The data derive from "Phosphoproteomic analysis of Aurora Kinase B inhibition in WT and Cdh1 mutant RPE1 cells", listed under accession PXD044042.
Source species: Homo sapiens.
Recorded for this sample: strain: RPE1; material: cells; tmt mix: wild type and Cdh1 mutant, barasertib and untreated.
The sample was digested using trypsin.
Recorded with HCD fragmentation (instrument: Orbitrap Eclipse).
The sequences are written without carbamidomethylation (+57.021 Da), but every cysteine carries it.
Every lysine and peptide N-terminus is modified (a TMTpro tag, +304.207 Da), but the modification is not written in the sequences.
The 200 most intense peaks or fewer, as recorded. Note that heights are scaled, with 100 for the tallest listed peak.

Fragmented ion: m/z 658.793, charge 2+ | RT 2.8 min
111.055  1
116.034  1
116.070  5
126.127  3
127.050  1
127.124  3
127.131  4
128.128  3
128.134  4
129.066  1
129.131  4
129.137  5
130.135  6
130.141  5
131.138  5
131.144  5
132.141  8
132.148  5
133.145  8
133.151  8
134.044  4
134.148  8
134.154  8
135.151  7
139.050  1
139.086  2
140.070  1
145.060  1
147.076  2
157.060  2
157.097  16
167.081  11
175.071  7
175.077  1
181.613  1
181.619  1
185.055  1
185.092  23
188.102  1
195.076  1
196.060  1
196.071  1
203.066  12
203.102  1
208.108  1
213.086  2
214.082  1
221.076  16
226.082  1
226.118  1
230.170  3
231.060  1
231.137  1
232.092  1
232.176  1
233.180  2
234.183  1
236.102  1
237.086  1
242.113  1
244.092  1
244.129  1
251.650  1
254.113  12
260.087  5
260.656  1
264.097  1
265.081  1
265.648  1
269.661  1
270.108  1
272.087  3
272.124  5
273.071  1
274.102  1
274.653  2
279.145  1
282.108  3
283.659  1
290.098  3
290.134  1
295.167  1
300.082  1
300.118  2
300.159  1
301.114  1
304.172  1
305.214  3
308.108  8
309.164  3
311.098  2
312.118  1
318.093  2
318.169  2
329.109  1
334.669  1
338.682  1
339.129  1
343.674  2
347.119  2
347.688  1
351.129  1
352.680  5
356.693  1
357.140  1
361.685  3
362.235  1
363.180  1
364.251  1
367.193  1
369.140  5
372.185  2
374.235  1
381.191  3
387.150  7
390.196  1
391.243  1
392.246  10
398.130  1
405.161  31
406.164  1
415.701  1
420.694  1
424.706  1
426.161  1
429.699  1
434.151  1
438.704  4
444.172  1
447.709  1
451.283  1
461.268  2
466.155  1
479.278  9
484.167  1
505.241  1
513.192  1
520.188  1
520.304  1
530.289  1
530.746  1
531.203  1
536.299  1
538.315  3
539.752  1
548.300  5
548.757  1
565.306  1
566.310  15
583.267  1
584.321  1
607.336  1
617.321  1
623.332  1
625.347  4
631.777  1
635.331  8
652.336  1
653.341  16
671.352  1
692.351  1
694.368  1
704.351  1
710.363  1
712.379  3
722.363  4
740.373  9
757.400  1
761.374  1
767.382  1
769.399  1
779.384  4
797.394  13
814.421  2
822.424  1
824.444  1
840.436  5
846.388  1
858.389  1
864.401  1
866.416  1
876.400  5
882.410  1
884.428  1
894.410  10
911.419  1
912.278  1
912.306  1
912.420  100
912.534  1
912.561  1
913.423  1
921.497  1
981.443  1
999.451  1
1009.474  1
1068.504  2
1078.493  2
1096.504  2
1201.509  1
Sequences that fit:
1) SSSSSGDPSSD - 99%
Modifications: only the fixed ones | Formula: C44[13C]7H82N12[15N]2O26 | Calculated monoisotopic mass: 1315.5700 Da | Taxon: Homo sapiens | Termini: one end was not made by the enzyme
Peak assignments: b7 at 912.420, y4 at 405.161, internal PS at 185.092, b4 at 653.341, internal PS-CO at 157.097, y2 at 221.076, b3 at 566.310, b6 at 797.394, internal PSS-H2O at 254.113, y2-H2O at 203.066, internal PS-H2O at 167.081, b1 at 392.246, b7-H2O at 894.410, b2 at 479.278, b5 at 740.373, reporter ion at 132.141, y3 at 308.108, b4-H2O at 635.331, reporter ion at 134.154, reporter ion at 134.148, reporter ion at 133.145, reporter ion at 133.151, internal SS at 175.071, reporter ion at 135.151, y4-H2O at 387.150, reporter ion at 130.135, reporter ion at 131.144, reporter ion at 132.148, reporter ion at 129.137, internal SGD at 260.087, reporter ion at 130.141, b3-H2O at 548.300, internal PSS at 272.124, reporter ion at 131.138, a4 at 625.347, b6-H2O at 779.384, reporter ion at 128.134, reporter ion at 129.131, b5-H2O at 722.363, reporter ion at 127.131, a5 at 712.379, reporter ion at 127.124, reporter ion at 128.128, a3 at 538.315, y3-H2O at 290.098, reporter ion at 126.127, tag ion at 305.214, internal DPS-H2O at 282.108, internal SSGD at 347.119, b2-H2O at 461.268, internal SS-H2O at 157.060, internal SS-CO at 147.076, b9 at 1096.504, b9-H2O at 1078.493, internal DP at 213.086, a9 at 1068.504, internal DPS at 300.118, a1 at 364.251, a2 at 451.283, internal SG at 145.060, b7 iso1 at 913.423, a6 at 769.399, internal SSG-H2O at 214.082, internal SGDP at 357.140, y5 at 520.188, b8 at 1009.474, y4 iso1 at 406.164, internal SG-H2O at 127.050, internal SSG at 232.092, y1-H2O at 116.034, internal GDP at 270.108, a7 at 884.428